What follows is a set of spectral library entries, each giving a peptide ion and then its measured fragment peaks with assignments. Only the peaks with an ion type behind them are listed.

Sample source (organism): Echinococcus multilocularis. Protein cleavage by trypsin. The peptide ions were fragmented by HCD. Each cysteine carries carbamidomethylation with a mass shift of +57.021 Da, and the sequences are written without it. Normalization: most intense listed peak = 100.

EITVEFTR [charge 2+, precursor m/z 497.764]
MZ 86.097 | I 100 | ion L/I immonium
MZ 215.139 | I 40 | ion a2
MZ 552.278 | I 35 | ion y4
MZ 72.082 | I 31 | ion V immonium
MZ 752.393 | I 23 | ion y6
MZ 175.119 | I 22 | ion y1
MZ 173.129 | I 21 | ion internal TV-CO
MZ 74.061 | I 16 | ion T immonium
MZ 423.235 | I 16 | ion y3
MZ 120.081 | I 14 | ion F immonium
MZ 651.346 | I 12 | ion y5
MZ 201.123 | I 10 | ion internal TV
MZ 84.045 | I 9 | ion E-H2O immonium
MZ 102.056 | I 9 | ion a1
MZ 243.134 | I 5 | ion b2
MZ 330.166 | I 5 | ion internal TVE
MZ 276.168 | I 5 | ion y2
MZ 225.123 | I 4 | ion b2-H2O
MZ 158.093 | I 4 | ion y1-NH3
MZ 534.270 | I 4 | ion y4-H2O
MZ 259.139 | I 4 | ion y2-NH3
MZ 229.119 | I 4 | ion internal VE
Certainty: confident